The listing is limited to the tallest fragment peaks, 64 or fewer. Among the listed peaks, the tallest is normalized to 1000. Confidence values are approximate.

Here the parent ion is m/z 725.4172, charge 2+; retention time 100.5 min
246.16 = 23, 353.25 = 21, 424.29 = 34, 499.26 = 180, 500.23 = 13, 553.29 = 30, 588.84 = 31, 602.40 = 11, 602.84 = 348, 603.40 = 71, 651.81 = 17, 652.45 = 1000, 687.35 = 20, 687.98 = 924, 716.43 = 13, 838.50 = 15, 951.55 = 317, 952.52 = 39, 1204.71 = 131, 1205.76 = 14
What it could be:
1) [TMTpro]-GTLFDLPGVVAG (90%)
PTMs: a TMTpro tag on the N-terminus; Monoisotopic mass: 1448.8200 Da; Precursor error: -0.1 ppm; Share of listed intensity explained: 23%; Cleavages seen: 3 of 11; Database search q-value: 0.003; Source protein: O-methyltransferase (KY5_6672c, A0A291QIR9); Position in protein: 203-214; Organism: Streptomyces formicae; Neutral mass: 1448.820 Da; Termini: one end was not made by the enzyme; Order taken from the database: G1-D5, P7-V9, V10-G12
Assigned peaks:
246.16,y3
499.26,y6
500.23,y6 iso1
838.50,b5
951.55,b6
952.52,b6 iso1
1204.71,b9
1205.76,b9 iso1

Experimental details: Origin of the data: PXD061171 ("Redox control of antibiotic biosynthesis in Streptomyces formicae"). The sample analysed here came from Streptomyces formicae. Cleavage enzyme: trypsin. Instrument: Orbitrap Eclipse; fragmentation: CID. The fragment scans are low resolution (about ±0.5 m/z).